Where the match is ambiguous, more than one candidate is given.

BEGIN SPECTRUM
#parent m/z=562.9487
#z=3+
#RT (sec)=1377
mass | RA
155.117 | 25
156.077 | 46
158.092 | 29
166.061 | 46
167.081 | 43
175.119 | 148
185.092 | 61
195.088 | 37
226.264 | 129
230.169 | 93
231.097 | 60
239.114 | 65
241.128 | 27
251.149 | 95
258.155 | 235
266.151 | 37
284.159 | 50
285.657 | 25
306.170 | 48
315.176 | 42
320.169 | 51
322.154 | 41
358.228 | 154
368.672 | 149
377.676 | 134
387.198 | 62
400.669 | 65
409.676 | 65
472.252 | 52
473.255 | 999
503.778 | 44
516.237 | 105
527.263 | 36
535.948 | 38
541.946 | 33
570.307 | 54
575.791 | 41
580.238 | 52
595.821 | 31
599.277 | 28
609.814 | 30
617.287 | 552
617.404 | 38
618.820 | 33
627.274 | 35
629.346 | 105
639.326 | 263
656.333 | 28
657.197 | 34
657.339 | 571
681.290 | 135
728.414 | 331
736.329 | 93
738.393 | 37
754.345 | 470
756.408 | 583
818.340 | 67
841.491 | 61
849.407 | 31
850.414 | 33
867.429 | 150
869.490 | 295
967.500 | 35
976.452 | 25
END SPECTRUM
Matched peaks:
| m/z | ion |
|---|---|
| 175.119 | y(1) +R |
| 322.154 | y(2) +M[Oxidation] |
| 580.238 | y(4) +EE |
| 681.290 | y(5) +T |
| 818.340 | y(6) +H |
| 409.676 | y(6)^2 |
| 358.228 | b(1) +[TMT6plex]-Q |
| 473.255 | b(2) +D |
| 570.307 | b(3) +P |
| 657.339 | b(4) +S |
| 756.408 | b(5) +V |
| 869.490 | b(6) +L |
| 503.778 | b(7)^2 +H |
| 618.820 | b(9)^2 +TE |
| 158.092 | y(1)-NH3 |
| 258.155 | y(2)-CH4SO |
| 387.198 | y(3)-CH4SO |
| 516.237 | y(4)-CH4SO |
| 617.287 | y(5)-CH4SO |
| 754.345 | y(6)-CH4SO |
| 377.676 | y(6)-CH4SO^2 |
| 400.669 | y(6)-H2O^2 |
| 867.429 | y(7)-CH4SO |
| 599.277 | y(10)-NH3^2 |
| 639.326 | b(4)-H2O |
| 738.393 | b(5)-H2O |
| 609.814 | b(9)-H2O^2 |
| 629.346 | a(4) |
| 728.414 | a(5) |
| 841.491 | a(6) |
| 167.081 | int PS-H2O |
| 185.092 | int PS |
| 231.097 | int TE |
| 239.114 | int HT |
| 251.149 | int LH |
| 266.151 | int PSV-H2O |
| 284.159 | int PSV |
| 230.169 | cleaved tag |
Sequences that fit: {"[TMT6plex]-QDPSVLHTEEM[Oxidation]R": "firm"}
Mods: a TMT 6/10/11-plex tag on the N-terminus and oxidation on M11 | Elemental formula: C67[13C]4H116N19[15N]O25S | Calculated mass: 1685.8246 Da | Mass error: -0.2 ppm | Matched intensity: 84% | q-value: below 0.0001 | Measured neutral mass: 1685.824 Da | Residues the ladder does not order: none

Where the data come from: The sample was obtained from Homo sapiens. The sample: strain: SaOS-2; material: osteosarcoma cells; tmt mix: MST4 overexpression and empty vector control, three replicates each. Digestion enzyme: trypsin. Acquisition details: instrument Orbitrap Fusion, fragmentation HCD.